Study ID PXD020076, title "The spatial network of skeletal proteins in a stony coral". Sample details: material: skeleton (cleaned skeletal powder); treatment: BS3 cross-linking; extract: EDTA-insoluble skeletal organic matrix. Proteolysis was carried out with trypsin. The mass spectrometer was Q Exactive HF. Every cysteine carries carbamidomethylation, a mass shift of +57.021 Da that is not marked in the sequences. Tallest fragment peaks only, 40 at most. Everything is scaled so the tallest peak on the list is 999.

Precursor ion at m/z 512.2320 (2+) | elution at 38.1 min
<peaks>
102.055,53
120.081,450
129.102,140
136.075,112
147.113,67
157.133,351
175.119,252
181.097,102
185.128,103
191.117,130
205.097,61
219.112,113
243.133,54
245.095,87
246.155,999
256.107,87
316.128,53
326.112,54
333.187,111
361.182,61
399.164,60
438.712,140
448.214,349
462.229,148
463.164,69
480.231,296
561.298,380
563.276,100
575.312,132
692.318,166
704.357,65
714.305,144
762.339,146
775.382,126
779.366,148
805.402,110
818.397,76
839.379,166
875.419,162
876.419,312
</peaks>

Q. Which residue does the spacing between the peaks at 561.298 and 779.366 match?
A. Here the gap is 218.068, a match for tryptophan (W) with dioxidation with its residue mass of 218.069.

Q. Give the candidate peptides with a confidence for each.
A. M(+15.99)PW(+31.99)ISDAR 90%

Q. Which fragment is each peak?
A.
mz,ion
246.155,y2
561.298,y5
448.214,y4
876.419,y7
480.231,prec-CH4SO^2
175.119,y1
779.366,y6
762.339,y6-NH3
714.305,b6-CH4SO
438.712,y7^2
181.097,b2-CH4SO
245.095,b2
463.164,b3
361.182,y3
399.164,b3-CH4SO
316.128,internal PW(+31.99)

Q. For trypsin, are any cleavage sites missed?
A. The peptide contains none.

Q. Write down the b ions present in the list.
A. b2 and b3.

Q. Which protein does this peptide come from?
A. Disintegrin and metalloproteinase domain-containing protein 9 (ADAM9, A0A2B4RAW4), residues 1121 to 1128.